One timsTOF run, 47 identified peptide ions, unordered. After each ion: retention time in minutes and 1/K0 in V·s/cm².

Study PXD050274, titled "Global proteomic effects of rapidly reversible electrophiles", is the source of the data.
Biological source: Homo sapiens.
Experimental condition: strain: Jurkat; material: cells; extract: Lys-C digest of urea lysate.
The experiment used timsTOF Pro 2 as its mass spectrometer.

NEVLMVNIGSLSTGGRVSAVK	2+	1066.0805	36.8	1.273
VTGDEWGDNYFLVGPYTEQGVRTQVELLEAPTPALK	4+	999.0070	47.6	1.142
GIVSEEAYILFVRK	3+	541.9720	40.0	0.792
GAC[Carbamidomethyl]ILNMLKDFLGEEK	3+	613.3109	50.8	0.835
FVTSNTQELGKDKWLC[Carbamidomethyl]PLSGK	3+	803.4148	32.4	1.009
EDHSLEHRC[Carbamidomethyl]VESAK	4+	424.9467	13.7	0.711
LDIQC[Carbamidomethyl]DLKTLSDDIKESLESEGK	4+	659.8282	48.4	0.870
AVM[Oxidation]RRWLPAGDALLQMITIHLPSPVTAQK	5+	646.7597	47.4	0.905
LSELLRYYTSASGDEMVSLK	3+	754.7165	38.7	0.998
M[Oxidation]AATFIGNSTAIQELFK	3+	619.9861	46.2	0.865
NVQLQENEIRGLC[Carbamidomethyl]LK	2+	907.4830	31.6	1.118
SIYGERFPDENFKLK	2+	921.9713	30.6	1.108
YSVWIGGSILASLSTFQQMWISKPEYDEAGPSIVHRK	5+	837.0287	48.1	1.044
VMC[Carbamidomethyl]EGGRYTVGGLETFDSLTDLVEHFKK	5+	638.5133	45.2	0.871
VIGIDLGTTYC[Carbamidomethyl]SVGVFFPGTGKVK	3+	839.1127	44.8	1.062
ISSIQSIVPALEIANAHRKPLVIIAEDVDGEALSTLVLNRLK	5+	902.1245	50.6	1.102
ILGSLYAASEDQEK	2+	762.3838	29.7	0.979
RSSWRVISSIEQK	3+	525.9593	25.5	0.816
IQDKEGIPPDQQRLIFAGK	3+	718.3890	28.0	0.886
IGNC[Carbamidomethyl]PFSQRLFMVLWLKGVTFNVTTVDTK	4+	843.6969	50.8	1.048
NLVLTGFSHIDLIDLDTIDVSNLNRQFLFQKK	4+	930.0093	48.8	1.091
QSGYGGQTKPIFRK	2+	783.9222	18.7	1.010
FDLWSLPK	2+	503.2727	42.3	0.810
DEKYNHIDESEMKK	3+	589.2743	17.5	0.824
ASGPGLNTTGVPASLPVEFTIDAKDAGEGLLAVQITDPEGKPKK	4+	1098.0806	45.7	1.242
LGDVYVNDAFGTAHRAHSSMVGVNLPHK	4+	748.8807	28.3	0.979
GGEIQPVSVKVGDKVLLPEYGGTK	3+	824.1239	33.1	1.025
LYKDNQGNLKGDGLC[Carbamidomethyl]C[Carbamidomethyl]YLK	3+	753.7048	28.0	0.912
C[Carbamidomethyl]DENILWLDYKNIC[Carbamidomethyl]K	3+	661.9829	38.1	0.897
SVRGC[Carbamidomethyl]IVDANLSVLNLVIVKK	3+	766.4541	41.6	1.008
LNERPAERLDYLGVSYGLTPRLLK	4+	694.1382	36.7	0.967
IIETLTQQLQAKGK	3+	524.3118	28.6	0.810
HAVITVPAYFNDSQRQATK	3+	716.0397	29.1	0.980
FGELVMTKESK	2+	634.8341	25.5	0.955
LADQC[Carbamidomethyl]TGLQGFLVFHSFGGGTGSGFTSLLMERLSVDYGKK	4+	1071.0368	49.1	1.164
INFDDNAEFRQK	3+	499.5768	26.0	0.763
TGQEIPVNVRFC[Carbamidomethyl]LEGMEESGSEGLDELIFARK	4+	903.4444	46.9	1.041
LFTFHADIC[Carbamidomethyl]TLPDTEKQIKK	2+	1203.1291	32.3	1.263
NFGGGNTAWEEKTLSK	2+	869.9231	26.7	1.092
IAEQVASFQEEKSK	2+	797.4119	22.5	1.062
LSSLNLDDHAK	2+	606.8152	23.0	0.924
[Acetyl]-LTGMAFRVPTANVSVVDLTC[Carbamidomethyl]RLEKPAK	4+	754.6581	41.0	0.993
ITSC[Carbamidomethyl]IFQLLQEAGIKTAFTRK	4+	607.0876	45.8	0.810
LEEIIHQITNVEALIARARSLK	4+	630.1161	45.5	0.844
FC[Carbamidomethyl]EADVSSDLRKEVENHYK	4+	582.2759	30.4	0.841
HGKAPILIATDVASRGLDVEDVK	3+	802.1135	33.9	1.035
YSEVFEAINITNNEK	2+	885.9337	36.8	1.082